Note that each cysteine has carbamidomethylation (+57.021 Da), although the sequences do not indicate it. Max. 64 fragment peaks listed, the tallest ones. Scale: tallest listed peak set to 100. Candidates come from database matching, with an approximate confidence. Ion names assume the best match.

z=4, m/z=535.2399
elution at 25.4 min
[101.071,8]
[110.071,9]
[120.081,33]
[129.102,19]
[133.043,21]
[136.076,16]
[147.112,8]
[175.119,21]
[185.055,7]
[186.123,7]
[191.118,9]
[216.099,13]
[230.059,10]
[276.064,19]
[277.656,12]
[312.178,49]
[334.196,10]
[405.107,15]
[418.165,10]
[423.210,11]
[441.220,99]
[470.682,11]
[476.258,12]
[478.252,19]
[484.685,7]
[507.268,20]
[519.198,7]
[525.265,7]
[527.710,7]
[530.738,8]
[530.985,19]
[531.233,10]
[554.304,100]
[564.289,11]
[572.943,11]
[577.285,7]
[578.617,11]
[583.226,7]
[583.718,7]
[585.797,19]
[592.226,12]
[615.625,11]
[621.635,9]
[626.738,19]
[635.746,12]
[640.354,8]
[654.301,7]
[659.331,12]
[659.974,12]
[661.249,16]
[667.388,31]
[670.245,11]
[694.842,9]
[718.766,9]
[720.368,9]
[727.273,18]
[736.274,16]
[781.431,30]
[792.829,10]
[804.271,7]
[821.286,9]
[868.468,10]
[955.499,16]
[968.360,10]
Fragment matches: 554.304 -> y4 | 441.220 -> y3 | 312.178 -> y2 | 120.081 -> immonium F | 667.388 -> y5 | 781.431 -> y6 | 133.043 -> a1 | 175.119 -> y1 | 478.252 -> y8^2 | 276.064 -> b2 | 530.985 -> precursor-17^4 | 626.738 -> b11-18^2 | 585.797 -> y10^2 | 727.273 -> b13-18^2 | 736.274 -> b13^2 | 955.499 -> y8 | 405.107 -> b3 | 216.099 -> internal SQ | 277.656 -> y4^2 | 635.746 -> b11^2 | 659.974 -> y17^3 | 659.331 -> y11^2 | 592.226 -> b10^2 | 423.210 -> y3-18 | 578.617 -> y15^3 | 531.233 -> precursor-17^4 iso1 | 792.829 -> b14^2 | 334.196 -> y5^2 | 868.468 -> y7 | 968.360 -> b8 | 110.071 -> immonium H | 694.842 -> y12^2 | 821.286 -> b7 | 621.635 -> y16^3 | 101.071 -> immonium Q | 530.738 -> precursor-18^4 | 804.271 -> b7-17 | 583.226 -> b10-18^2 | 519.198 -> b9-18^2 | 186.123 -> internal GK | 484.685 -> b8^2 | 577.285 -> y10-17^2 | 583.718 -> b10-17^2
Hits:
#1 CDECGKAFSQSSNLIEHR - 0.99
Mass error: -0.6 ppm | Explained intensity: 78% | Bonds covered: 14 of 17 | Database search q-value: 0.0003 | Observed mass: 2136.930 Da | Order not fixed by the main ion series: C4-K6, S9-Q10

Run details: Sample details: run type: standard; material: synthetic tryptic peptide pool. Instrument and fragmentation method: Orbitrap Fusion ETD, HCD. No biological sample was used; the peptides were synthesised.